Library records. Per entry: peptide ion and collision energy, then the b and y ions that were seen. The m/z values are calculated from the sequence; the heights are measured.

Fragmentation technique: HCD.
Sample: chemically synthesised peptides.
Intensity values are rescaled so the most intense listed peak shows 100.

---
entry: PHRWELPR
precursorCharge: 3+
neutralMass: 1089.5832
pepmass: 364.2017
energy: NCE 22
m_z: [196.114, 235.119, 272.172, 353.675, 385.256, 410.217, 428.743, 497.272, 514.298, 700.378]
intensity: [2, 4, 4, 3, 4, 2, 20, 100, 1, 2]
assignment: ["b3^2+", "b2", "y2", "b5^2+", "y3", "b6^2+", "y6^2+", "y7^2+", "y4", "y5"]

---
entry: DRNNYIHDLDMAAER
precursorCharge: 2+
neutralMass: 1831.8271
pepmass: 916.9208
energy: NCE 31
m_z: [175.119, 272.135, 304.162, 375.199, 386.178, 446.236, 457.217, 500.221, 514.731, 529.240, 571.273, 577.276, 628.786, 663.284, 692.303, 694.307, 724.335, 729.825, 765.344, 776.369, 781.357, 805.387, 829.865, 859.407, 913.427, 920.414, 1028.454, 1057.473, 1141.538, 1170.557, 1256.565, 1333.620, 1387.606, 1447.663, 1458.643, 1561.706, 1658.723]
intensity: [48, 7, 4, 4, 4, 5, 1, 6, 5, 2, 6, 100, 18, 6, 6, 6, 2, 10, 5, 8, 1, 63, 7, 84, 14, 17, 47, 18, 5, 8, 41, 4, 4, 2, 2, 5, 5]
assignment: ["y1", "b2", "y2", "y3", "b3", "y4", "b7^2+", "b4", "b8^2+", "y9^2+", "b9^2+", "y5", "b10^2+", "b5", "y6", "b11^2+", "y12^2+", "b12^2+", "b13^2+", "b6", "y13^2+", "y7", "b14^2+", "y14^2+", "b7", "y8", "b8", "y9", "b9", "y10", "b10", "y11", "b11", "y12", "b12", "y13", "b14"]

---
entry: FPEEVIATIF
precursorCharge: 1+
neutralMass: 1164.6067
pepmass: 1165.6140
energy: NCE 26
m_z: [166.086, 245.128, 279.170, 374.171, 503.214, 602.282, 715.366, 786.403, 887.451, 1000.535]
intensity: [40, 13, 17, 10, 29, 80, 100, 59, 38, 47]
assignment: ["y1", "b2", "y2", "b3", "b4", "b5", "b6", "b7", "b8", "b9"]

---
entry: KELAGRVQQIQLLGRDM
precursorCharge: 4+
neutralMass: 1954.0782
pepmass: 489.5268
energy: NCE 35
m_z: [150.058, 258.145, 265.085, 294.843, 296.150, 328.198, 337.530, 371.229, 377.732, 421.186, 441.761, 442.266, 478.208, 505.791, 562.333, 591.292, 626.362, 655.389, 682.904, 704.376, 754.457, 832.435, 1010.574]
intensity: [7, 3, 4, 2, 8, 3, 2, 7, 4, 3, 32, 15, 100, 100, 45, 75, 29, 1, 5, 51, 4, 11, 4]
assignment: ["y1", "b2", "y2", "b8^3+", "y5^2+", "b6^2+", "b9^3+", "b3", "b7^2+", "y3", "b8^2+", "b4", "y4", "b9^2+", "b10^2+", "y5", "b11^2+", "b6", "b12^2+", "y6", "b7", "y7", "b9"]

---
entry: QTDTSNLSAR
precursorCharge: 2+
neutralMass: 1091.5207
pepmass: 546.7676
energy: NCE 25
m_z: [175.119, 230.114, 246.156, 333.188, 374.701, 446.272, 560.315, 647.347, 748.395, 863.422, 964.469]
intensity: [17, 23, 17, 100, 4, 38, 69, 73, 31, 75, 25]
assignment: ["y1", "b2", "y2", "y3", "y7^2+", "y4", "y5", "y6", "y7", "y8", "y9"]

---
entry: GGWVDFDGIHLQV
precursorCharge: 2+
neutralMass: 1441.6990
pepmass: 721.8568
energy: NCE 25
m_z: [246.145, 301.130, 400.198, 496.288, 515.225, 571.796, 662.293, 663.317, 664.835, 666.393, 781.420, 928.489, 1043.516, 1142.584]
intensity: [5, 87, 25, 18, 7, 4, 4, 6, 7, 13, 20, 29, 100, 43]
assignment: ["y2", "b3", "b4", "y4", "b5", "y10^2+", "b6", "b12^2+", "y11^2+", "y6", "y7", "y8", "y9", "y10"]